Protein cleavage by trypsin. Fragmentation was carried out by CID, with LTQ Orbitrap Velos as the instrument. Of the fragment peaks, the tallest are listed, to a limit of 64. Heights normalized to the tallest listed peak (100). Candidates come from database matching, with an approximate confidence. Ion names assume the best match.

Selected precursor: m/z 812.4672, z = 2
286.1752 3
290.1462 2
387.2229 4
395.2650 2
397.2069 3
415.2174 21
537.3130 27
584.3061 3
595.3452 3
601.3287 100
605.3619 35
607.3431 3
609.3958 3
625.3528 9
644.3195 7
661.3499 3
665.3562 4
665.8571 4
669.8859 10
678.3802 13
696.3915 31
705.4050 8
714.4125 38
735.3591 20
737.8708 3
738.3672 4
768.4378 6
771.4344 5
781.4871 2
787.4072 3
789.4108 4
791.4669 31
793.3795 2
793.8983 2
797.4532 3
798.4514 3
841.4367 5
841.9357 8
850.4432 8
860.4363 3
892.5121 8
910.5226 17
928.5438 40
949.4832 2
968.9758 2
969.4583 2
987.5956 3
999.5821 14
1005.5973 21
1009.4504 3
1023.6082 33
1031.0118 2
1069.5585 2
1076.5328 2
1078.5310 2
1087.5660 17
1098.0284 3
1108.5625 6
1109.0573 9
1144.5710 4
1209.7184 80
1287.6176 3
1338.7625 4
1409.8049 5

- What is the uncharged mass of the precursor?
  Mass (neutral) 1622.920 Da, computed as (m/z − 1.00728) × 2.

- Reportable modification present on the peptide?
  Modifications to report: none.

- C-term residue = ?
  The residue is arginine (R).

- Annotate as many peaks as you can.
  601.3287 (y5); 1209.7184 (y11); 928.5438 (y8); 714.4125 (y6); 605.3619 (y11^2); 1023.6082 (b10); 791.4669 (b8-H2O); 696.3915 (b7); 415.2174 (b4); 1005.5973 (b10-H2O); 910.5226 (b9); 999.5821 (y9); 678.3802 (b7-H2O); 669.8859 (y12^2); 625.3528 (b6); 892.5121 (b9-H2O); 705.4050 (y13^2); 1409.8049 (y13); 1338.7625 (y12); 387.2229 (a4); 607.3431 (b6-H2O); 286.1752 (b3); 584.3061 (y5-NH3); 609.3958 (int. PLAITL); 397.2069 (b4-H2O); 797.4532 (y7-H2O); 290.1462 (y2); 395.2650 (int. PLAI)

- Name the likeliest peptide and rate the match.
  TLAEPLAITLPTIDR, probability 0.99

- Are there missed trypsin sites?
  None.

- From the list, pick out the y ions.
  y2, y5, y6, y8, y9, y11, y12 and y13.

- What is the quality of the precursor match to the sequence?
  A theoretical m/z of 812.4694 puts the error at -2.8 ppm.